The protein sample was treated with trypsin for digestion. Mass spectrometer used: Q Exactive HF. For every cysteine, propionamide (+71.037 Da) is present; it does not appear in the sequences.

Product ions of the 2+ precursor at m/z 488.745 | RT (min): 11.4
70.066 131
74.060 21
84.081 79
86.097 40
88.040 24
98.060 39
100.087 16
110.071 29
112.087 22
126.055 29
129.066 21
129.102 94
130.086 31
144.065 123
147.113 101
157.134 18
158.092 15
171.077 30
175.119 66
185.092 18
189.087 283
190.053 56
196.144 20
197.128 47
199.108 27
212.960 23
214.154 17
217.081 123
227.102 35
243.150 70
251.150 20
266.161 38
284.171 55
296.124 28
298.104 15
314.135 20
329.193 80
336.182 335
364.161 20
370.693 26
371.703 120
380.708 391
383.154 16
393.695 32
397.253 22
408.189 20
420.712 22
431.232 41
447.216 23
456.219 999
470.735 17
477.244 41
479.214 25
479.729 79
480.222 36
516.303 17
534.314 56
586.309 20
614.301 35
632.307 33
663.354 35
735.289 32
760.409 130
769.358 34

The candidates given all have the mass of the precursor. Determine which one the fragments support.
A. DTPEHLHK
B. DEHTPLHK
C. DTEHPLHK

It's A: DTPEHLHK.

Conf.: very high, 99%
Assignments: y1 = 147.113, y2 = 284.171, y3 = 397.253, y4 = 534.314, y5 = 663.354, y6 = 760.409, y6²⁺ = 380.708, y7²⁺ = 431.232, b2 = 217.081, b3 = 314.135, y1-H2O = 129.102, y1-NH3 = 130.086, y2-H2O = 266.161, y4-H2O = 516.303, y6-H2O²⁺ = 371.703, b3-H2O = 296.124, a1 = 88.040, a2 = 189.087, internal PEH = 364.161, internal PEHL = 477.244, internal PEHLH = 614.301, Imm-P = 70.066, Imm-T = 74.060, Imm-K-NH3 = 84.081, Imm-L/I = 86.097, Imm-H = 110.071